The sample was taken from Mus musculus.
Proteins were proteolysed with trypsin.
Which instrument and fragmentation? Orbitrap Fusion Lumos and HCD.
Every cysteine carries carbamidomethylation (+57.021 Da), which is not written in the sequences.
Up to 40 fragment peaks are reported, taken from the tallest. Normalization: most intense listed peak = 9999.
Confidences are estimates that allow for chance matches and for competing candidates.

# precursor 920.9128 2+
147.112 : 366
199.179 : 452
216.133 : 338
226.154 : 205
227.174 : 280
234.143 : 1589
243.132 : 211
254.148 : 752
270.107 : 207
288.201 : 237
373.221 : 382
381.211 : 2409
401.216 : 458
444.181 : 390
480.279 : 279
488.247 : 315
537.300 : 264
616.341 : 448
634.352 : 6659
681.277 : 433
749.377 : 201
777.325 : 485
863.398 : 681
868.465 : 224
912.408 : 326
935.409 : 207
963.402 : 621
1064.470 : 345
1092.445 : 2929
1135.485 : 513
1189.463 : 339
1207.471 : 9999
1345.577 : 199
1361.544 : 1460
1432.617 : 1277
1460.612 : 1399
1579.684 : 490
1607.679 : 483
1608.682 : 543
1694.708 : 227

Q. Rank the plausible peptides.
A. DGDRFWWEN(deam)PGVFSK, 0.99

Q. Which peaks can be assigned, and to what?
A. 147.112: y1 +K; 234.143: y2 +S; 381.211: y3 +F; 480.279: y4 +V; 537.300: y5 +G; 634.352: y6 +P; 749.377: y7 +N(deam); 863.398: y14++; 444.181: b4; 777.325: b6 +FW; 963.402: b7 +W; 1092.445: b8 +E; 1207.471: b9 +N(deam); 1361.544: b11 +PG; 681.277: b11++; 1460.612: b12 +V; 1607.679: b13 +F; 1694.708: b14 +S; 216.133: y2-H2O; 616.341: y6-H2O; 1189.463: b9-H2O; 935.409: a7; 1432.617: a12; 1579.684: a13; 254.148: int. PGV; 270.107: int. N(deam)PG; 401.216: int. PGVF; 488.247: int. PGVFS; 1608.682: b13 iso1

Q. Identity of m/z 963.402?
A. m/z 963.402: b7, the first 7 residues (DGDRFWW), charge 1+.

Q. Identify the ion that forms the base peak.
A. m/z 1207.471 represents b9, namely the first 9 residues (DGDRFWWEN), charge 1+.

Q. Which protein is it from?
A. Myeloperoxidase (Mpo, P11247), residues 648 to 662.

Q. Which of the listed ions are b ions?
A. b4, b6, b7, b8, b9, b11, b12, b13 and b14.